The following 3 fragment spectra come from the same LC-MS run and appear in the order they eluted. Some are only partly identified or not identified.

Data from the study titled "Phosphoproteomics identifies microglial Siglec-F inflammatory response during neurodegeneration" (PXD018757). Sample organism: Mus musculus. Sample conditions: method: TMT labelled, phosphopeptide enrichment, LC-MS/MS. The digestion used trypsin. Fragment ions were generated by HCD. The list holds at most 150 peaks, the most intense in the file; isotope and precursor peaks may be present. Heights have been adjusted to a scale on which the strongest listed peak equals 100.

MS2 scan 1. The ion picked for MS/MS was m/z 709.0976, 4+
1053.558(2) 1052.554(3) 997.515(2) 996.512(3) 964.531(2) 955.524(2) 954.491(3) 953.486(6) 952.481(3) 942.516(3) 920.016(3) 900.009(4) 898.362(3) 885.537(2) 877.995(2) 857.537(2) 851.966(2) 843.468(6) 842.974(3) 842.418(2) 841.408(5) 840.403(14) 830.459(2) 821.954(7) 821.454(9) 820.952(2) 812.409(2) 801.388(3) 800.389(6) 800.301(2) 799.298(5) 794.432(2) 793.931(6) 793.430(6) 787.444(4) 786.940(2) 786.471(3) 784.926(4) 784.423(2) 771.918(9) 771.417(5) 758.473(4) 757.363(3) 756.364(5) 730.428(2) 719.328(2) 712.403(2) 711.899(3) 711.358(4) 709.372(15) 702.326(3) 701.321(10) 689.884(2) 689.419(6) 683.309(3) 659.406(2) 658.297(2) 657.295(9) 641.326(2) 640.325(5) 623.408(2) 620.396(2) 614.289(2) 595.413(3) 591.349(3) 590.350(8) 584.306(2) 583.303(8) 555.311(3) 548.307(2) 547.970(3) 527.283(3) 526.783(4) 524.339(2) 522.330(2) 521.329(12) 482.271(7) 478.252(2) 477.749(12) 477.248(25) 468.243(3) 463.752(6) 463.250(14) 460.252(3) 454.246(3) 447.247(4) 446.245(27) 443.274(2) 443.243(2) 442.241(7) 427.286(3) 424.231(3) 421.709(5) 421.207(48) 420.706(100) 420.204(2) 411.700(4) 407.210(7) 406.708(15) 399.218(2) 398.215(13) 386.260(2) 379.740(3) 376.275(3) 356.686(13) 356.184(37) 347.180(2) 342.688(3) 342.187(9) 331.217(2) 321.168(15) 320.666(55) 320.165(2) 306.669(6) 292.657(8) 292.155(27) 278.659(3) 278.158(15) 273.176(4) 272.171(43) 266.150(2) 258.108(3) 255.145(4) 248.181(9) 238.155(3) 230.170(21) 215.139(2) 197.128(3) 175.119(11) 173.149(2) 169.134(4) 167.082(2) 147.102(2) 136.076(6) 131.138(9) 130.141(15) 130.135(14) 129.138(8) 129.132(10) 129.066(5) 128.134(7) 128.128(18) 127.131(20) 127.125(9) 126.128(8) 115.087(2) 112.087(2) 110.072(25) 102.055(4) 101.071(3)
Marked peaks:
* 175.119 = y1
* 272.171 = y2
* 799.298 = y7
* 898.362 = y8
* 331.217 = b1
* 446.245 = b2
* 583.303 = b3
* 292.155 = b3^2
* 640.325 = b4
* 320.666 = b4^2
* 711.358 = b5
* 356.184 = b5^2
* 840.403 = b6
* 420.706 = b6^2
* 953.486 = b7
* 477.248 = b7^2
* 1052.554 = b8
* 526.783 = b8^2
* 786.940 = b10^2
* 255.145 = y2-NH3
* 442.241 = y4-H3PO4
* 614.289 = y6-H3PO4
* 701.321 = y7-H3PO4
* 800.389 = y8-H3PO4
* 996.512 = y10-H3PO4
* 347.180 = b5-H2O^2
* 411.700 = b6-H2O^2
* 468.243 = b7-H2O^2
* 821.454 = b11-H3PO4^2
* 555.311 = a3
* 812.409 = a6
* 101.071 = internal-GA-CO
* 129.066 = internal-GA
* 169.134 = internal-PV-CO
* 197.128 = internal-PV
* 258.108 = internal-GAE
* 521.329 = internal-YK[+229.1629]
* 620.396 = internal-VYK[+229.1629]
* 102.055 = imm E
* 110.072 = imm H
* 112.087 = imm R-NH3
* 136.076 = imm Y
* 230.170 = intact tag
* 126.128 = tag reporter
* 127.125 = tag reporter
* 127.131 = tag reporter
* 128.128 = tag reporter
* 128.134 = tag reporter
* 129.132 = tag reporter
* 129.138 = tag reporter
* 130.135 = tag reporter
* 130.141 = tag reporter
* 131.138 = tag reporter
* 273.176 = y2 iso1
* 292.657 = b3^2 iso1
* 321.168 = b4^2 iso1
* 356.686 = b5^2 iso1
* 421.207 = b6^2 iso1
* 421.709 = b6^2 iso2
* 443.243 = y4-H3PO4 iso1
* 447.247 = b2 iso1
* 477.749 = b7^2 iso1
* 478.252 = b7^2 iso2
* 522.330 = internal-YK[+229.1629] iso1
* 527.283 = b8^2 iso1
* 584.306 = b3 iso1
* 641.326 = b4 iso1
* 702.326 = y7-H3PO4 iso1
* 787.444 = b10^2 iso1
* 800.301 = y7 iso1
* 801.388 = y8-H3PO4 iso1
* 821.954 = b11-H3PO4^2 iso1
* 841.408 = b6 iso1
* 842.418 = b6 iso2
* 954.491 = b7 iso1
* 997.515 = y10-H3PO4 iso1
* 1053.558 = b8 iso1
Peptide call: [+229.1629]-TDHGAEIVYK[+229.1629]S[+79.9663]PVVSGDTS[+79.9663]PR
Posterior probability: 85%
Close rivals: [+229.1629]-TDHGAEIVYK[+229.1629]S[+79.9663]PVVS[+79.9663]GDTSPR, probability 5%; [+229.1629]-TDHGAEIVYK[+229.1629]S[+79.9663]PVVSGDT[+79.9663]SPR, probability 5%
The doubt is over which residue is modified.
Explained intensity: 72%
Backbone bonds with an ion: 13 of 20
Order not fixed by the main ion series: Y9-K10, S11-V13, S15-S19

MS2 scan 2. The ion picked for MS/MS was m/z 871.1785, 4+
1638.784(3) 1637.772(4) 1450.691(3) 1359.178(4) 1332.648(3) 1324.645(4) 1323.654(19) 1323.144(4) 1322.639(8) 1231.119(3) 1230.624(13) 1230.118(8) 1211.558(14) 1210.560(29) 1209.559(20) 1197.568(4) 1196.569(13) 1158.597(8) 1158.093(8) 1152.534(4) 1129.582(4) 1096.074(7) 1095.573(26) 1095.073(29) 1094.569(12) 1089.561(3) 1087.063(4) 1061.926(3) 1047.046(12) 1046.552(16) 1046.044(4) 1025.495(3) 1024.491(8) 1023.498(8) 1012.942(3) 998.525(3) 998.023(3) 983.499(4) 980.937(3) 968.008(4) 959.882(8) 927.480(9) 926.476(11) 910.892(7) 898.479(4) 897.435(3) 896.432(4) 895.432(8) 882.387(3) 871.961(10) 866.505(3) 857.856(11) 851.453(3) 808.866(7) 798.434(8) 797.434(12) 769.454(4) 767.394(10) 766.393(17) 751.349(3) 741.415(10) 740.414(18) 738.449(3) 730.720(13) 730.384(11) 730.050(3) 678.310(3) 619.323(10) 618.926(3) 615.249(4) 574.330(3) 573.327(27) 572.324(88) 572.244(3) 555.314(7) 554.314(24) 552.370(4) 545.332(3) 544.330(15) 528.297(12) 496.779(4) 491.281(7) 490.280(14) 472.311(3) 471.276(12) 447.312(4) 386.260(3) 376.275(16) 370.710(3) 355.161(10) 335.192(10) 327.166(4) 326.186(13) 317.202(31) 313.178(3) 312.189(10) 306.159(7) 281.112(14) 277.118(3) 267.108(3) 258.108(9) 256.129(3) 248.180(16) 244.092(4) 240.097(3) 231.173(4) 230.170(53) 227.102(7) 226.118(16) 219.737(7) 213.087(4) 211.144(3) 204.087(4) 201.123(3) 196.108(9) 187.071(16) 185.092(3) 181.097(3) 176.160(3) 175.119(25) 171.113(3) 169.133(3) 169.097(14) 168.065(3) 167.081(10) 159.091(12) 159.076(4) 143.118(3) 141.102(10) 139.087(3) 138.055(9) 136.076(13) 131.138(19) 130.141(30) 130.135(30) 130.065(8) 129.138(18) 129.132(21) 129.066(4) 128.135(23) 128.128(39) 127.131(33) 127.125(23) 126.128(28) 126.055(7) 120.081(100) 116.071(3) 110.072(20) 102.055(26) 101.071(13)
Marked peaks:
* 175.119 = y1
* 306.159 = y2
* 490.280 = y4
* 619.323 = y5
* 766.393 = y6
* 895.432 = y7
* 1023.498 = y8
* 1152.534 = y9
* 1209.559 = y10
* 1322.639 = y11
* 1450.691 = y12
* 1046.044 = y15^2
* 1094.569 = y16^2
* 730.050 = y16^3
* 317.202 = b1
* 471.276 = b3
* 572.324 = b4
* 740.414 = b6
* 797.434 = b7
* 926.476 = b8
* 983.499 = b9
* 554.314 = b4-H2O
* 1196.569 = b12-H3PO4
* 386.260 = a2
* 544.330 = a4
* 898.479 = a8
* 129.066 = internal-AG
* 141.102 = internal-PA-CO
* 143.118 = internal-IG-CO
* 159.076 = internal-GT
* 169.097 = internal-PA
* 171.113 = internal-IG
* 187.071 = internal-GE
* 226.118 = internal-PAG
* 240.097 = internal-EQ-H2O
* 244.092 = internal-GEG
* 256.129 = internal-PGT
* 258.108 = internal-EQ
* 277.118 = internal-EF
* 327.166 = internal-GTPA
* 355.161 = internal-PAGE
* 552.370 = internal-PPK[+229.1629]
* 738.449 = internal-PPK[+229.1629]W
* 769.454 = internal-PK[+229.1629]WQ
* 866.505 = internal-PPK[+229.1629]WQ
* 101.071 = imm Q
* 102.055 = imm E
* 120.081 = imm F
* 159.091 = imm W
* 230.170 = intact tag
* 126.128 = tag reporter
* 127.125 = tag reporter
* 127.131 = tag reporter
* 128.128 = tag reporter
* 128.135 = tag reporter
* 129.132 = tag reporter
* 129.138 = tag reporter
* 130.135 = tag reporter
* 130.141 = tag reporter
* 131.138 = tag reporter
* 231.173 = intact tag iso1
* 491.281 = y4 iso1
* 545.332 = a4 iso1
* 555.314 = b4-H2O iso1
* 573.327 = b4 iso1
* 574.330 = b4 iso2
* 741.415 = b6 iso1
* 767.394 = y6 iso1
* 798.434 = b7 iso1
* 896.432 = y7 iso1
* 897.435 = y7 iso2
* 927.480 = b8 iso1
* 1095.073 = y16^2 iso1
* 1095.573 = y16^2 iso2
* 1096.074 = y16^2 iso3
* 1197.568 = b12-H3PO4 iso1
* 1210.560 = y10 iso1
* 1211.558 = y10 iso2
Peptide call: [+229.1629]-SPGTPAGEGSGS[+79.9663]PPK[+229.1629]WQIGEQEFEALMR
Posterior probability: 85%
Close rivals: [+229.1629]-SPGTPAGEGS[+79.9663]GSPPK[+229.1629]WQIGEQEFEALMR, probability 15%
The doubt is over which residue is modified.
Explained intensity: 71%
Backbone bonds with an ion: 20 of 27
Order not fixed by the main ion series: P2-G3, P5-A6, S10-S12, P14-W16, A25-L26

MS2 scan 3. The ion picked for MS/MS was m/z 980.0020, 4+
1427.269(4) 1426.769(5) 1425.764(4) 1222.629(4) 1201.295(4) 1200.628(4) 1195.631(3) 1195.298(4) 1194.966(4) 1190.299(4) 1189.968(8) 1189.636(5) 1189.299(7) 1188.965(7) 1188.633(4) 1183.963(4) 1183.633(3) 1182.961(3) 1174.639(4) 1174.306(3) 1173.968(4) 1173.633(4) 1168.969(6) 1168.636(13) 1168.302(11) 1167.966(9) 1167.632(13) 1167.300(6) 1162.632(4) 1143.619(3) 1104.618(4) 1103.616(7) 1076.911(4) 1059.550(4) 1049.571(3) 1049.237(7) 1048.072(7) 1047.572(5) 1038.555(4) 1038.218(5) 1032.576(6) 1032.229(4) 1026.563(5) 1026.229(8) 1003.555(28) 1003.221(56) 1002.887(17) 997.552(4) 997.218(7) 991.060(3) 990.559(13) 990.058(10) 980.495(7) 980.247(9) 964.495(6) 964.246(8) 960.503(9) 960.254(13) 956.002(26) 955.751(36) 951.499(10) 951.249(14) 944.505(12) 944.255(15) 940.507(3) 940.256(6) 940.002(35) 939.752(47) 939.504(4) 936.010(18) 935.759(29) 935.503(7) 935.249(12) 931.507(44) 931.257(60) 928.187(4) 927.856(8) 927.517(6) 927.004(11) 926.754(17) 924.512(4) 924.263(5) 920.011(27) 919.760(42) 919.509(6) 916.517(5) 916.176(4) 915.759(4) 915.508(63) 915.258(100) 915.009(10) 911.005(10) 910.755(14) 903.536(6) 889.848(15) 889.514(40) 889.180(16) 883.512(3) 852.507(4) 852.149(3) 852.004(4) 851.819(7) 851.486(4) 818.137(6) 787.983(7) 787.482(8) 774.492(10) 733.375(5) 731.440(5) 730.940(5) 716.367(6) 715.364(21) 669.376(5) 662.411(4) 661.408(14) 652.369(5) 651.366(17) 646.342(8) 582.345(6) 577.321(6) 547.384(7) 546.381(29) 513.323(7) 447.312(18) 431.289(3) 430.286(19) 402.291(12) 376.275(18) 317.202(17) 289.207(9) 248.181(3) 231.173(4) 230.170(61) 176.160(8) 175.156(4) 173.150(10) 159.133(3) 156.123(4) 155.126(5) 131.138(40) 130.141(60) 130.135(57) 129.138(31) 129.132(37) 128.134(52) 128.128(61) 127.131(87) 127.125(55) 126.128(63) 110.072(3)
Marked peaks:
* 376.275 = y1
* 447.312 = y2
* 546.381 = y3
* 661.408 = y4
* 774.492 = y5
* 903.536 = y6
* 1032.576 = y7
* 1103.616 = y8
* 730.940 = y9^2
* 787.482 = y10^2
* 852.004 = y11^2
* 990.058 = y13^2
* 1047.572 = y14^2
* 851.486 = y16^3
* 889.180 = y17^3
* 1002.887 = y20^3
* 317.202 = b1
* 430.286 = b2
* 577.321 = b3
* 513.323 = b3-CH4SO
* 646.342 = b4-H3PO4
* 289.207 = a1
* 402.291 = a2
* 230.170 = intact tag
* 126.128 = tag reporter
* 127.125 = tag reporter
* 127.131 = tag reporter
* 128.128 = tag reporter
* 128.134 = tag reporter
* 129.132 = tag reporter
* 129.138 = tag reporter
* 130.135 = tag reporter
* 130.141 = tag reporter
* 131.138 = tag reporter
* 231.173 = intact tag iso1
* 431.289 = b2 iso1
* 547.384 = y3 iso1
* 662.411 = y4 iso1
* 731.440 = y9^2 iso1
* 787.983 = y10^2 iso1
* 851.819 = y16^3 iso1
* 852.149 = y16^3 iso2
* 852.507 = y11^2 iso1
* 889.514 = y17^3 iso1
* 889.848 = y17^3 iso2
* 990.559 = y13^2 iso1
* 991.060 = y13^2 iso2
* 1003.221 = y20^3 iso1
* 1003.555 = y20^3 iso2
* 1048.072 = y14^2 iso1
* 1104.618 = y8 iso1
Peptide call: [+229.1629]-SLM[+15.9949]S[+79.9663]S[+79.9663]PEDLTK[+229.1629]DFEELK[+229.1629]AEEIDVAK[+229.1629]
Posterior probability: 50%
Close rivals: [+229.1629]-SLM[+15.9949]SS[+79.9663]PEDLT[+79.9663]K[+229.1629]DFEELK[+229.1629]AEEIDVAK[+229.1629], probability 30%; [+229.1629]-SLM[+15.9949]S[+79.9663]SPEDLT[+79.9663]K[+229.1629]DFEELK[+229.1629]AEEIDVAK[+229.1629], probability 15%
The doubt is over which residue is modified.